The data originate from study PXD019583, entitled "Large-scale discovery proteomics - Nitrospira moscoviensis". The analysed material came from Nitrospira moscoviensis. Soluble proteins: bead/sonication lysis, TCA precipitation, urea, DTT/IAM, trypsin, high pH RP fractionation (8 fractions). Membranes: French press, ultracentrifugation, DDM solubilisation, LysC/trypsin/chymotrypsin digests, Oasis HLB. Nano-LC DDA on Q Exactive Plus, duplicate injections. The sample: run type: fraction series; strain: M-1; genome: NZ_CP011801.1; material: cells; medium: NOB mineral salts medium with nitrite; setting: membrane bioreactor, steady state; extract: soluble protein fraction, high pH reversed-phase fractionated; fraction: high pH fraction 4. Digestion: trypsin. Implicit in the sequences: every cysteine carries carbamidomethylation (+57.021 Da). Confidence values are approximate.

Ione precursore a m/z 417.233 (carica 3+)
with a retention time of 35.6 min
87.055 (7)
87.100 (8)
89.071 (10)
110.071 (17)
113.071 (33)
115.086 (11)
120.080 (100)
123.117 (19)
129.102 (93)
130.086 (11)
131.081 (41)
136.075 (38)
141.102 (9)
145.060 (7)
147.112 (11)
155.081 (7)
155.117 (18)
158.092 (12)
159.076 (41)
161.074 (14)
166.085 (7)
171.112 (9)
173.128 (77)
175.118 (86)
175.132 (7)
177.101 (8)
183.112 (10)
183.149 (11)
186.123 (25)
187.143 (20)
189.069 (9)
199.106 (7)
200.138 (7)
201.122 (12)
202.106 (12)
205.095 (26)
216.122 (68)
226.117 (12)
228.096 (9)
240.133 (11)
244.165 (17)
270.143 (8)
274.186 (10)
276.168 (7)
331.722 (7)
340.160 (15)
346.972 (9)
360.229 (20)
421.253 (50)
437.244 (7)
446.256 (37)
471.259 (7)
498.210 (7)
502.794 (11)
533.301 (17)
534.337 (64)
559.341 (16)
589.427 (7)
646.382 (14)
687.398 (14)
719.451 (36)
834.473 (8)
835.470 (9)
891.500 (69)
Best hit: TGSIGDGKIFVR
Assignment confidence: 99%
Modified residues: none
Formula: C55H92N16O17
Cleavages seen: 10 of 11
From protein: Nitrogen regulatory protein PII (glnB, A0A0K2G9Q0)
Precursor neutral mass: 1248.677 Da
Labelled peaks: 120.08 Imm-F | 131.08 a2 | 145.06 internal GS | 158.09 y1-NH3 | 159.08 b2 | 171.11 internal IG | 173.13 internal SI-CO | 175.12 y1 | 183.11 internal SI-H2O | 186.12 internal GK | 201.12 internal SI | 228.10 b3-H2O | 274.19 y2 | 331.72 y5²⁺ | 360.23 y6²⁺ | 421.25 y3 | 437.24 y8-H2O²⁺ | 446.26 y8²⁺ | 502.79 y9²⁺ | 534.34 y4 | 719.45 y6 | 834.47 y7 | 891.50 y8